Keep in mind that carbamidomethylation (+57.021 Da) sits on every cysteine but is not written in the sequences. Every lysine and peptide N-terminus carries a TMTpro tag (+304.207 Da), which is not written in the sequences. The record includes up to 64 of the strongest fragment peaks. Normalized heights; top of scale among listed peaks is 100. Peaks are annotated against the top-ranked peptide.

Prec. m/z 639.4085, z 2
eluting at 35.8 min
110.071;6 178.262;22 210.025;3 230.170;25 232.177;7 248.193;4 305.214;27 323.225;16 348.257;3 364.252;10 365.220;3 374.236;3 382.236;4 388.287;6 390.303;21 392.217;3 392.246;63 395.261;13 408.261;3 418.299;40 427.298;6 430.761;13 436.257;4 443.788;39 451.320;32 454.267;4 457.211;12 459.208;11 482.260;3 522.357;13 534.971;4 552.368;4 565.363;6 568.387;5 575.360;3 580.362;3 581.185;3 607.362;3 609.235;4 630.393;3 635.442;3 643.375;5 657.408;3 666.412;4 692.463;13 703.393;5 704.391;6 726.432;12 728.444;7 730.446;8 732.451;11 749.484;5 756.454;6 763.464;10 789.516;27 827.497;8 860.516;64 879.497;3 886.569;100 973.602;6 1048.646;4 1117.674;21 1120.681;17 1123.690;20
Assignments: y1 451.32, y2 522.36, y3 635.44, y4 692.46, y5 789.52, y5²⁺ 395.26, y6 886.57, y6²⁺ 443.79, b1 392.25, b4 643.38, b5 756.45, b6 827.50, a1 364.25, internal PPGL 365.22, internal PPGLA 436.26, intact tag 305.21
Candidate: SPPGLAK
Confidence: almost certain
Theoretical neutral mass: 1276.8000 Da
Mass error: +1.9 ppm
Explained intensity: 45%
Bonds covered: 6 of 6
Observed mass: 1276.802 Da

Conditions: Species sampled: Mus musculus. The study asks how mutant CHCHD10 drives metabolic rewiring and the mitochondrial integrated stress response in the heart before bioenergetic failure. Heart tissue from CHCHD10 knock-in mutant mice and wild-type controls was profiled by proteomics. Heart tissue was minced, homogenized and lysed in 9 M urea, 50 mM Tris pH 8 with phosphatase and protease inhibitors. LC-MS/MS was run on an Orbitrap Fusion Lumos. Conditions of this sample: material: heart. The enzyme used for digestion was trypsin. Precursors were fragmented using HCD; instrument: Orbitrap Fusion Lumos.